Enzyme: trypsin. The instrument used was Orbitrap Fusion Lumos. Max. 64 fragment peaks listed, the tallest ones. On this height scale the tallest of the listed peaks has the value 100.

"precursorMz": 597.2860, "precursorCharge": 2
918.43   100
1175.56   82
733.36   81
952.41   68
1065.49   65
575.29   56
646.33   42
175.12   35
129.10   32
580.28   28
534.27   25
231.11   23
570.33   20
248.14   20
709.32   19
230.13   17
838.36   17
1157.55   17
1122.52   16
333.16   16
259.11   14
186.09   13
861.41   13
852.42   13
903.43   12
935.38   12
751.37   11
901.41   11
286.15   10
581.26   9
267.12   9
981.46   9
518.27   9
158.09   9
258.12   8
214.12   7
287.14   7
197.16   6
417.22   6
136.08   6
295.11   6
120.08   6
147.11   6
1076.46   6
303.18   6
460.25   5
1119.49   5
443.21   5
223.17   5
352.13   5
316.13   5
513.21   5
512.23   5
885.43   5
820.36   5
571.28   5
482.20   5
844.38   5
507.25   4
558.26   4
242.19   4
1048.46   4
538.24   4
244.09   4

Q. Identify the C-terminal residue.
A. Arginine [R].

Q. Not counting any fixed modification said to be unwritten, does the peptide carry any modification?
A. No, none.

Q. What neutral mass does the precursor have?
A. Result 1192.557 Da; calc: (m/z − 1.00728) × 2.

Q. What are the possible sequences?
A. QFGQSAGSQQR
How sure: 99%
Could also be: none close

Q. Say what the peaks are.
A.
F immonium	120.08
y1-NH3+	158.09
y1+	175.12
int GQ	186.09
a2+	248.14
b2-H2O+	258.12
b2-NH3+	259.11
y2-NH3+	286.15
int QSA	287.14
y2+	303.18
b3-NH3+	316.13
b3+	333.16
b4-H2O+	443.21
y4+	518.27
y5-NH3+	558.26
y5+	575.29
y6+	646.33
y7+	733.36
y8-NH3+	844.38
y8+	861.41
y9-NH3+	901.41
y9+	918.43
y10-NH3+	1048.46
y10+	1065.49
Apparently also in the isolation window: KLNEEYGQGR (2+), giving b2+ 242.19, y4+ 417.22, y5+ 580.28, y6+ 709.32, y7+ 838.36, y8+ 952.41